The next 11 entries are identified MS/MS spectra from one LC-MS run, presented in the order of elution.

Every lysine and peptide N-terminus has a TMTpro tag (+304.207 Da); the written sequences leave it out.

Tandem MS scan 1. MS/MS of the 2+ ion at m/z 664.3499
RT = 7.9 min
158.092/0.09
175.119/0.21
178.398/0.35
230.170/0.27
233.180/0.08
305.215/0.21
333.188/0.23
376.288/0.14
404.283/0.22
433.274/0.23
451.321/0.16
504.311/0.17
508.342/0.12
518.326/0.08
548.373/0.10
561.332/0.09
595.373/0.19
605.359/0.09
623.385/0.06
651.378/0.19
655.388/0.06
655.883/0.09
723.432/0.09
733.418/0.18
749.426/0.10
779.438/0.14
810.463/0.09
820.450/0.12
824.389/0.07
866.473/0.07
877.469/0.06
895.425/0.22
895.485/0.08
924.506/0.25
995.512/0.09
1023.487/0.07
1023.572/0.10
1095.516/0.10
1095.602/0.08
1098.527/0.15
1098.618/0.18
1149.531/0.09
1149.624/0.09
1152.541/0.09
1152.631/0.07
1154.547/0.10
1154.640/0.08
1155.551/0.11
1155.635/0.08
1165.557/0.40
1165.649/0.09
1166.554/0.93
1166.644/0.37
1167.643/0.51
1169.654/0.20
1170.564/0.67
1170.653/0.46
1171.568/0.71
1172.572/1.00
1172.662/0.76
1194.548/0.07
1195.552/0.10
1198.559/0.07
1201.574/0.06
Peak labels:
| m/z | ion |
|---|---|
| 175.119 | y1 +R |
| 333.188 | y3 +SA |
| 824.389 | y7 |
| 895.425 | y8 +A |
| 433.274 | b1 +Q |
| 504.311 | b2 +A |
| 651.378 | b3 +F |
| 779.438 | b4 +Q |
| 866.473 | b5 +S |
| 995.512 | b6 +E |
| 158.092 | y1-NH3 |
| 623.385 | a3 |
| 305.215 | tag ion |
Rank 1: QAFQSESAR (90%)
Modifications: only the fixed ones | Mass error: -0.0 ppm | Backbone bonds with an ion: 7 of 8 | Protein: Putative proline--tRNA ligase YHR020W (YHR020W, P38708) | Residues: 76-84 | Residues the ladder does not order: S7-A8

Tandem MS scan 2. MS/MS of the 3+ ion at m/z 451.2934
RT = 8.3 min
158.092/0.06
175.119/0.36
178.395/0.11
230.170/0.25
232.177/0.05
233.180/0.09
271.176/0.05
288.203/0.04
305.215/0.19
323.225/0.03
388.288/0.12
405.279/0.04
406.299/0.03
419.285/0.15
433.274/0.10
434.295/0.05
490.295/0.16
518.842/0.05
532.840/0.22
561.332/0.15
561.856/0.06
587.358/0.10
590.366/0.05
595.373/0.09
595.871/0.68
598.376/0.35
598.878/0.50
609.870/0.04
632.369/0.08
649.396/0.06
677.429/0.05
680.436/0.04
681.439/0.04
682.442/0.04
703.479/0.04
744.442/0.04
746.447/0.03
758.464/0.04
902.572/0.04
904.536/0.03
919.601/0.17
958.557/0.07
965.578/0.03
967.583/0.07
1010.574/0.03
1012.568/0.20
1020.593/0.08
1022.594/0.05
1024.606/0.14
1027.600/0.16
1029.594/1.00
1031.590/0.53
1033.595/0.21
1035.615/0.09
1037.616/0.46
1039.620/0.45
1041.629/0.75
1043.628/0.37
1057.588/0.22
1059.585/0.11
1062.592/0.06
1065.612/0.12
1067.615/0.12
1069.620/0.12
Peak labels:
| m/z | ion |
|---|---|
| 175.119 | y1 +R |
| 288.203 | y2 +L |
| 919.601 | y6 |
| 433.274 | b1 +Q |
| 490.295 | b2 +G |
| 561.332 | b3 +A |
| 632.369 | b4 +A |
| 532.840 | b5++ +K |
| 158.092 | y1-NH3 |
| 271.176 | y2-NH3 |
| 703.479 | y3-NH3 |
| 902.572 | y6-NH3 |
| 405.279 | a1 |
| 305.215 | tag ion |
Rank 1: QGAAKLR (90%)
Modifications: only the fixed ones | Mass error: -0.7 ppm | Backbone bonds with an ion: 6 of 6 | Protein: Large ribosomal subunit protein uL2B (RPL2B, P0CX46) | Residues: 24-30 | Residues the ladder does not order: none

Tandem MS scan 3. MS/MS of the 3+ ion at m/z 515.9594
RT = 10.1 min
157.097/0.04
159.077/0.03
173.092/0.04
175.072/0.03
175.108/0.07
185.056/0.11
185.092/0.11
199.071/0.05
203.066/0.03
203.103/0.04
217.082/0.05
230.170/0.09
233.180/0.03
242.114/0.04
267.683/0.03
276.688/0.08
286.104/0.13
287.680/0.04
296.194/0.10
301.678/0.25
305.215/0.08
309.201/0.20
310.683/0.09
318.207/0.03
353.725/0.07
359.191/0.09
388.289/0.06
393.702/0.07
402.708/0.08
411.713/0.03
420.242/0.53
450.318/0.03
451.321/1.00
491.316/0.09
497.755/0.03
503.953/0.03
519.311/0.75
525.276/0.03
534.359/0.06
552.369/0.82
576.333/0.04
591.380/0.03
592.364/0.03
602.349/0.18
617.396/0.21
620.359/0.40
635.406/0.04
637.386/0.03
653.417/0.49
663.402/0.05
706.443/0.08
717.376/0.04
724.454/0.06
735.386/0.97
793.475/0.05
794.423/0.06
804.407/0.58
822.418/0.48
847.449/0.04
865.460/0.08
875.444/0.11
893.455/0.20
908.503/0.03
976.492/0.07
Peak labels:
| m/z | ion |
|---|---|
| 451.321 | y1 +K |
| 552.369 | y2 +T |
| 276.688 | y2++ |
| 653.417 | y3 +T |
| 724.454 | y4 +A |
| 420.242 | b1 +D |
| 519.311 | b2 +V |
| 620.359 | b3 +T |
| 735.386 | b4 +D |
| 822.418 | b5 +S |
| 893.455 | b6 +A |
| 534.359 | y2-H2O |
| 267.683 | y2-H2O++ |
| 635.406 | y3-H2O |
| 318.207 | y3-H2O++ |
| 706.443 | y4-H2O |
| 353.725 | y4-H2O++ |
| 793.475 | y5-H2O |
| 908.503 | y6-H2O |
| 602.349 | b3-H2O |
| 717.376 | b4-H2O |
| 804.407 | b5-H2O |
| 875.444 | b6-H2O |
| 976.492 | b7-H2O |
| 491.316 | a2 |
| 592.364 | a3 |
| 794.423 | a5 |
| 865.460 | a6 |
| 159.077 | int(SA) |
| 173.092 | int(AT) |
| 175.072 | int(DS-CO) |
| 175.108 | int(TT-CO) |
| 185.056 | int(DS-H2O) |
| 185.092 | int(TT-H2O) |
| 199.071 | int(TD-H2O) |
| 203.066 | int(DS) |
| 203.103 | int(TT) |
| 217.082 | int(TD) |
| 305.215 | tag ion |
Rank 1: DVTDSATTK (99%)
Modifications: only the fixed ones | Mass error: +1.3 ppm | Backbone bonds with an ion: 8 of 8 | Protein: Suppressor protein STM1 (STM1, P39015) | Residues: 75-83 | Residues the ladder does not order: none

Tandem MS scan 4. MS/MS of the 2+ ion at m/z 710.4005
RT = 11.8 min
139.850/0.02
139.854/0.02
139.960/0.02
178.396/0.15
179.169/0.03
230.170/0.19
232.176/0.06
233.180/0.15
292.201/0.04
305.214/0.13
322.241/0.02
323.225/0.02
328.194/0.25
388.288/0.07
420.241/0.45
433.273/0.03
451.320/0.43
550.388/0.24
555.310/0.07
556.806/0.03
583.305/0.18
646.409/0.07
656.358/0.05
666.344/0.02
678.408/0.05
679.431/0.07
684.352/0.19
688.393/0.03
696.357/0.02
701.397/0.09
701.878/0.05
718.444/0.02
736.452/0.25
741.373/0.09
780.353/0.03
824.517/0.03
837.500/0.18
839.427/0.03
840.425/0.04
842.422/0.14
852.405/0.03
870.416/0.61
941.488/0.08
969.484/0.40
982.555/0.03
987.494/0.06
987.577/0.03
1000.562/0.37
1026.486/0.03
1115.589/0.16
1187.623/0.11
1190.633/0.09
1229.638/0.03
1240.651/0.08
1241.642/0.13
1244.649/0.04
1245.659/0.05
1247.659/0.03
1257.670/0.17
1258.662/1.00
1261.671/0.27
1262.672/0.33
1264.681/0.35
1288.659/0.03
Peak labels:
| m/z | ion |
|---|---|
| 451.320 | y1 +K |
| 550.388 | y2 +V |
| 679.431 | y3 +E |
| 736.452 | y4 +G |
| 837.500 | y5 +T |
| 1000.562 | y6 +Y |
| 420.241 | b1 +D |
| 583.305 | b2 +Y |
| 684.352 | b3 +T |
| 741.373 | b4 +G |
| 870.416 | b5 +E |
| 969.484 | b6 +V |
| 718.444 | y4-H2O |
| 982.555 | y6-H2O |
| 666.344 | b3-H2O |
| 852.405 | b5-H2O |
| 555.310 | a2 |
| 656.358 | a3 |
| 842.422 | a5 |
| 941.488 | a6 |
| 701.397 | p-H2O++ |
| 305.214 | tag ion |
Rank 1: DYTGEVK (99%)
Modifications: only the fixed ones | Mass error: -2.7 ppm | Backbone bonds with an ion: 6 of 6 | Protein: Deoxyuridine 5'-triphosphate nucleotidohydrolase (DUT1, P33317) | Residues: 87-93 | Residues the ladder does not order: none

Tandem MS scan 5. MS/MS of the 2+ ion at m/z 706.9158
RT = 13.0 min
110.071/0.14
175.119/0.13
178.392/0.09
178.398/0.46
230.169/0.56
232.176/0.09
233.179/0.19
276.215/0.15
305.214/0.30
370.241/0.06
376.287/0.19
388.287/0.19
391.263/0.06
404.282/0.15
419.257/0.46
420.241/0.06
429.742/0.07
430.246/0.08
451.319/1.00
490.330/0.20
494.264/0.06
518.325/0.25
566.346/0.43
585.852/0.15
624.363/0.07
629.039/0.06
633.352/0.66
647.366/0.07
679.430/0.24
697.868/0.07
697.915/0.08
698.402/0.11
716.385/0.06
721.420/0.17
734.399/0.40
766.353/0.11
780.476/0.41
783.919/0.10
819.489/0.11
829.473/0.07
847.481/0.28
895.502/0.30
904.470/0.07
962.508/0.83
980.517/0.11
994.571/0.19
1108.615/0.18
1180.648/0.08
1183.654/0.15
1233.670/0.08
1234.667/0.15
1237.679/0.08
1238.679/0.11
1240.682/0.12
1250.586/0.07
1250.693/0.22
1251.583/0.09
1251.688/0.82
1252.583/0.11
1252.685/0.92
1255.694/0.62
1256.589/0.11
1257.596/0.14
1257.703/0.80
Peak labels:
| m/z | ion |
|---|---|
| 451.319 | y1 +K |
| 566.346 | y2 +D |
| 679.430 | y3 +I |
| 780.476 | y4 +T |
| 895.502 | y5 +D |
| 994.571 | y6 +V |
| 419.257 | b1 +N |
| 518.325 | b2 +V |
| 633.352 | b3 +D |
| 734.399 | b4 +T |
| 847.481 | b5 +I |
| 962.508 | b6 +D |
| 716.385 | b4-H2O |
| 829.473 | b5-H2O |
| 391.263 | a1 |
| 490.330 | a2 |
| 819.489 | a5 |
| 697.915 | p-H2O++ |
| 698.402 | p-NH3++ |
| 305.214 | tag ion |
Rank 1: NVDTIDK (99%)
Modifications: only the fixed ones | Mass error: +0.2 ppm | Backbone bonds with an ion: 6 of 6 | Residues the ladder does not order: none

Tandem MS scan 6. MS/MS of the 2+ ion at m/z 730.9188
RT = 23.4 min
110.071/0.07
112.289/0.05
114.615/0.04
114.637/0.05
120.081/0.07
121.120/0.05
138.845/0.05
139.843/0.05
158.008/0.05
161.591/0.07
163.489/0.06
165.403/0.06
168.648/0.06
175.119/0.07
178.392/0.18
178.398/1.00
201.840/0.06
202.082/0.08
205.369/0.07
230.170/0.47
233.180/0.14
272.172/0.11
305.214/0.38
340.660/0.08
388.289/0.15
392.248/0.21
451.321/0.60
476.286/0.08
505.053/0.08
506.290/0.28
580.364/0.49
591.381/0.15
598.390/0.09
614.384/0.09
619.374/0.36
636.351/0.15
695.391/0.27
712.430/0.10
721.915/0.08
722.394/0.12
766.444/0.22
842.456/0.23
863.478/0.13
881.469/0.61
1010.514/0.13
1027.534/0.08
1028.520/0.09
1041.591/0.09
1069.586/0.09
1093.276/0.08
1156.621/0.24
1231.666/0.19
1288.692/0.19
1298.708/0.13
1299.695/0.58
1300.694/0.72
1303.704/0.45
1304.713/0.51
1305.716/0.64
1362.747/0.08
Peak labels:
| m/z | ion |
|---|---|
| 451.321 | y1 +K |
| 580.364 | y2 +E |
| 695.391 | y3 +D |
| 842.456 | y4 +F |
| 1069.586 | y6 +NL |
| 392.248 | b1 +S |
| 506.290 | b2 +N |
| 619.374 | b3 +L |
| 766.444 | b4 +F |
| 881.469 | b5 +D |
| 1010.514 | b6 +E |
| 591.381 | a3 |
| 721.915 | p-H2O++ |
| 120.081 | imm(F) |
| 305.214 | tag ion |
Rank 1: SNLFDEK (99%)
Modifications: only the fixed ones | Mass error: +4.3 ppm | Backbone bonds with an ion: 6 of 6 | Protein: Trafficking protein particle complex subunit 23 (TRS23, Q03784) | Residues: 204-210 | Residues the ladder does not order: none

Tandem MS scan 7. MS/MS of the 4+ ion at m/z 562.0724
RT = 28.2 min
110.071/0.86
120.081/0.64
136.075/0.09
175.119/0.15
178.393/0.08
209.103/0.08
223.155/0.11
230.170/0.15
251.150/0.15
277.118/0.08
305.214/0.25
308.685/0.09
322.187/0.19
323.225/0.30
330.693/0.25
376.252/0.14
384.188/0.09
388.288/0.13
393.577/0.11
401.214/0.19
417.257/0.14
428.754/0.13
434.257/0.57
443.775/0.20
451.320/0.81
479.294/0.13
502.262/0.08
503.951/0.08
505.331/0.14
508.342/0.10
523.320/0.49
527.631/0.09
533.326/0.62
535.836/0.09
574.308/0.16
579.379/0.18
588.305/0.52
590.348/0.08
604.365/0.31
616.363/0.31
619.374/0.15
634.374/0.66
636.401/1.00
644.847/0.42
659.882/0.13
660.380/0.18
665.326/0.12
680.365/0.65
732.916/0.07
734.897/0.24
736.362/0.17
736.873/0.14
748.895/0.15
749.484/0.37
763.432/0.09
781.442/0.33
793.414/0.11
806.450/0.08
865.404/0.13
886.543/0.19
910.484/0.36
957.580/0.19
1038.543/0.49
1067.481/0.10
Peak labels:
| m/z | ion |
|---|---|
| 451.320 | y1 +K |
| 579.379 | y2 +Q |
| 636.401 | y3 +G |
| 749.484 | y4 +L |
| 886.543 | y5 +H |
| 443.775 | y5++ |
| 957.580 | y6 +A |
| 479.294 | y6++ |
| 535.836 | y7++ +L |
| 604.365 | y8++ +H |
| 732.916 | y10++ +EQ |
| 806.450 | y11++ +F |
| 434.257 | b1 +E |
| 533.326 | b2 +V |
| 634.374 | b3 +T |
| 781.442 | b4 +F |
| 910.484 | b5 +E |
| 1038.543 | b6 +Q |
| 588.305 | b7++ +H |
| 644.847 | b8++ +L |
| 680.365 | b9++ +A |
| 748.895 | b10++ +H |
| 619.374 | y3-NH3 |
| 659.882 | y9-NH3++ |
| 616.363 | b3-H2O |
| 763.432 | b4-H2O |
| 505.331 | a2 |
| 209.103 | int(AH) |
| 223.155 | int(HL-CO) |
| 251.150 | int(HL) |
| 277.118 | int(FE) |
| 322.187 | int(HLA) |
| 110.071 | imm(H) |
| 120.081 | imm(F) |
| 305.214 | tag ion |
| 660.380 | y9-NH3++ 13C |
Rank 1: EVTFEQHLAHLGQK (99%)
Modifications: only the fixed ones | Mass error: +4.1 ppm | Backbone bonds with an ion: 13 of 13 | Protein: Saccharopepsin (PEP4, P07267) | Residues: 40-53 | Residues the ladder does not order: none

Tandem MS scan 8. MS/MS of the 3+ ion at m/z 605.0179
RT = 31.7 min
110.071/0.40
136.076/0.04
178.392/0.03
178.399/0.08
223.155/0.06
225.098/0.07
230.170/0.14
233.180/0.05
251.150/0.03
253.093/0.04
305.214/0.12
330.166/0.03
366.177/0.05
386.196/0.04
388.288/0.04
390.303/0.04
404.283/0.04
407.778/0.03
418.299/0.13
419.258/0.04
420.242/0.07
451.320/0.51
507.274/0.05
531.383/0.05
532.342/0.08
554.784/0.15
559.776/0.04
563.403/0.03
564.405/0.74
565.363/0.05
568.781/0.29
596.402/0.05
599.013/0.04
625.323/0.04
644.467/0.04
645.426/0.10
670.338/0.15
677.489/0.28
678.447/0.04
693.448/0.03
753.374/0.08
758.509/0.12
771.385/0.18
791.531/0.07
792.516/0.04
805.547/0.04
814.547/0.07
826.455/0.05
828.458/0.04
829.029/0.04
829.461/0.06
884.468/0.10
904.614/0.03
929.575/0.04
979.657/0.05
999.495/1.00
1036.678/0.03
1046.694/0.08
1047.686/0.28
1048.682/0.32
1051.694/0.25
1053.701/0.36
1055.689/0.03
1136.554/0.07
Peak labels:
| m/z | ion |
|---|---|
| 451.320 | y1 +K |
| 564.405 | y2 +I |
| 677.489 | y3 +I |
| 814.547 | y4 +H |
| 407.778 | y4++ |
| 929.575 | y5 +D |
| 420.242 | b1 +D |
| 507.274 | b2 +S |
| 670.338 | b3 +Y |
| 771.385 | b4 +T |
| 884.468 | b5 +L |
| 999.495 | b6 +D |
| 1136.554 | b7 +H |
| 568.781 | b7++ |
| 625.323 | b8++ +I |
| 753.374 | b4-H2O |
| 559.776 | b7-H2O++ |
| 599.013 | p-H2O+++ |
| 223.155 | int(HI-CO) |
| 225.098 | int(DH-CO) |
| 251.150 | int(HI) |
| 253.093 | int(DH) |
| 330.166 | int(TLD) |
| 366.177 | int(LDH) |
| 110.071 | imm(H) |
| 136.076 | imm(Y) |
| 305.214 | tag ion |
Rank 1: DSYTLDHIIK (99%)
Modifications: only the fixed ones | Mass error: +2.2 ppm | Backbone bonds with an ion: 9 of 9 | Protein: Pescadillo homolog (NOP7, P53261) | Residues: 110-119 | Residues the ladder does not order: none

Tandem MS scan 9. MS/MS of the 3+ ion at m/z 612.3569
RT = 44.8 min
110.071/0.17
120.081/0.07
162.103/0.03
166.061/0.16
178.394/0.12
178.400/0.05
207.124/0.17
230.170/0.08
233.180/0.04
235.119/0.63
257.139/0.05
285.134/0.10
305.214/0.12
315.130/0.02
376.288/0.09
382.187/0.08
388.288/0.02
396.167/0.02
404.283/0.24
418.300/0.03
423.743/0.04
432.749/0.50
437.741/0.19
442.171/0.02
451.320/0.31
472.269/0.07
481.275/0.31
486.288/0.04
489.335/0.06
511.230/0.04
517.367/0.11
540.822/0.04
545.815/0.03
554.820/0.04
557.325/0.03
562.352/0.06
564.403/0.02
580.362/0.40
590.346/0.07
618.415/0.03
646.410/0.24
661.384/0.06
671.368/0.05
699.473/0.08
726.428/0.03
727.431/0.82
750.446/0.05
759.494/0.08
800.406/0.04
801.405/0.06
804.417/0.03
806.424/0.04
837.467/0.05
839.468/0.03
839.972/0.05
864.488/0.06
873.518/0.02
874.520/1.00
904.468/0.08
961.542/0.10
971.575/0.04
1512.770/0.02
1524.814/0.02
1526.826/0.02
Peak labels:
| m/z | ion |
|---|---|
| 451.320 | y1 +K |
| 580.362 | y2 +E |
| 727.431 | y3 +F |
| 864.488 | y4 +H |
| 432.749 | y4++ |
| 961.542 | y5 +P |
| 481.275 | y5++ |
| 404.283 | b1 +V |
| 517.367 | b2 +L |
| 646.410 | b3 +E |
| 759.494 | b4 +L |
| 874.520 | b5 +D |
| 971.575 | b6 +P |
| 554.820 | b7++ +H |
| 562.352 | y2-H2O |
| 423.743 | y4-H2O++ |
| 472.269 | y5-H2O++ |
| 545.815 | b7-H2O++ |
| 376.288 | a1 |
| 618.415 | a3 |
| 207.124 | int(PH-CO) |
| 235.119 | int(PH) |
| 257.139 | int(HF-CO) |
| 285.134 | int(HF) |
| 382.187 | int(PHF) |
| 511.230 | int(PHFE) |
| 110.071 | imm(H) |
| 120.081 | imm(F) |
| 305.214 | tag ion |
Rank 1: VLELDPHFEK (99%)
Modifications: only the fixed ones | Mass error: +0.2 ppm | Backbone bonds with an ion: 9 of 9 | Protein: General transcriptional corepressor CYC8 (CYC8, P14922) | Residues: 176-185 | Residues the ladder does not order: none

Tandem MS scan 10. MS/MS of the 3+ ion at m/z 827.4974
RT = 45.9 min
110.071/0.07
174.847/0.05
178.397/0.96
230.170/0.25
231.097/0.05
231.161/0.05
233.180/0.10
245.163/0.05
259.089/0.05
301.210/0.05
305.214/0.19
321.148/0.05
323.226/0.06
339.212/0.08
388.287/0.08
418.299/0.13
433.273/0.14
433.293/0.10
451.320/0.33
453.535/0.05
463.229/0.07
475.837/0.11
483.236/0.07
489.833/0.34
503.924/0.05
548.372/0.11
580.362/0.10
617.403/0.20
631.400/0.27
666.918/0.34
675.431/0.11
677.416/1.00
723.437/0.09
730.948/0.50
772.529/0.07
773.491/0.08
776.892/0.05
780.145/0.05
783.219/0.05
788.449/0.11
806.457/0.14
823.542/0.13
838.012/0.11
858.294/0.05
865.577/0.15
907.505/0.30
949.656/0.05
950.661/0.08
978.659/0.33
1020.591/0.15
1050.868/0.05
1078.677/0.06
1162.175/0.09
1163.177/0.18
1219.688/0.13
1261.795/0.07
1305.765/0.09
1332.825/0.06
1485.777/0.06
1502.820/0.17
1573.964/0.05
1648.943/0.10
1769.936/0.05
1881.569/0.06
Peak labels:
| m/z | ion |
|---|---|
| 451.320 | y1 +K |
| 580.362 | y2 +E |
| 677.416 | y3 +P |
| 339.212 | y3++ |
| 806.457 | y4 +E |
| 907.505 | y5 +T |
| 1020.591 | y6 +L |
| 1219.688 | y8 +AQ |
| 1502.820 | y10 +PW |
| 433.273 | b1 +Q |
| 865.577 | b2 +K |
| 433.293 | b2++ |
| 978.659 | b3 +L |
| 489.833 | b3++ |
| 1261.795 | b5 +PW |
| 631.400 | b5++ |
| 1332.825 | b6 +A |
| 666.918 | b6++ |
| 730.948 | b7++ +Q |
| 1573.964 | b8 +L |
| 838.012 | b9++ +T |
| 788.449 | y4-H2O |
| 950.661 | a3 |
| 231.097 | int(TE) |
| 483.236 | int(PWAQ) |
| 305.214 | tag ion |
Rank 1: QKLPWAQLTEPEK (99%)
Modifications: only the fixed ones | Mass error: +3.4 ppm | Backbone bonds with an ion: 11 of 12 | Protein: Cytochrome c oxidase subunit 5A, mitochondrial (COX5A, P00424) | Residues: 57-69 | Residues the ladder does not order: P4-W5

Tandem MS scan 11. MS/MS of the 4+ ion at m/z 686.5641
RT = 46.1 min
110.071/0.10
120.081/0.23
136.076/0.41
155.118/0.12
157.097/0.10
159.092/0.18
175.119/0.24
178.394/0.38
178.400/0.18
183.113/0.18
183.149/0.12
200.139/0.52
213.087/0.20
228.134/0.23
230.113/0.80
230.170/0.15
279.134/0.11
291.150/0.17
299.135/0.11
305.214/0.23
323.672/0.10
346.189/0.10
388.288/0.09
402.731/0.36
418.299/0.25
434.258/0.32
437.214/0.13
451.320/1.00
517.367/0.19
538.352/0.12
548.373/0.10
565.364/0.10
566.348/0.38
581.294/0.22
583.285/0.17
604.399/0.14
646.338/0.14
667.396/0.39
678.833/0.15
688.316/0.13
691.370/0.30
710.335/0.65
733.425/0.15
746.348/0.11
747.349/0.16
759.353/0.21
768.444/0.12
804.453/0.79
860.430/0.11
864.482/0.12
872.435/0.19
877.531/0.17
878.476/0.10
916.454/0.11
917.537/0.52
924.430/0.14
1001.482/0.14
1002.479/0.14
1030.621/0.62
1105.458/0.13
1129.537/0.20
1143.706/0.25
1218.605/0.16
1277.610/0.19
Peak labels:
| m/z | ion |
|---|---|
| 175.119 | y1 +R |
| 437.214 | y3 +FD |
| 688.316 | y5 +NH |
| 230.113 | y5+++ |
| 759.353 | y6 +A |
| 872.435 | y7 +L |
| 1001.482 | y8 +E |
| 1129.537 | y9 +Q |
| 434.258 | b1 +E |
| 581.294 | b2 +M[+15.9949] |
| 710.335 | b3 +E |
| 924.430 | b5 +VD |
| 646.338 | b3-CH4SO |
| 860.430 | b5-CH4SO |
| 299.135 | int(PSN) |
| 110.071 | imm(H) |
| 120.081 | imm(F) |
| 305.214 | tag ion |
| 1002.479 | y8 13C |
Rank 1: EM[+15.9949]EVDPSNMNFQELANHFDR (99%)
Modifications: oxidation on M2 | Mass error: -2.4 ppm | Backbone bonds with an ion: 11 of 19 | Protein: Large ribosomal subunit protein mL53 (MRPL44, P19956) | Residues: 65-84 | Residues the ladder does not order: V4-D5, P6-F11, N16-H17, F18-D19

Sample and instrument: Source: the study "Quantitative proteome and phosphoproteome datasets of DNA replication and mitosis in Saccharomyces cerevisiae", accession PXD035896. The specimen is from Saccharomyces cerevisiae. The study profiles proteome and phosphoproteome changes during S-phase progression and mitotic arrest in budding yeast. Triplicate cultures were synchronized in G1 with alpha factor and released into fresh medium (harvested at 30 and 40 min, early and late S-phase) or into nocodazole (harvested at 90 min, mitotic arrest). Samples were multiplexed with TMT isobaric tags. Cells harvested by centrifugation, rinsed with 20% TCA, digested, TMT-labelled and multiplexed; proteome and phosphopeptide-enriched fractions analysed on Orbitrap Fusion Lumos and Orbitrap Eclipse. Conditions of this sample: strain: W303; material: cells; genotype: wild type; medium: YEPD (yeast extract, peptone, glucose); method: TMT isobaric labelling. Digestion was done with trypsin. The peptide ions were fragmented by HCD.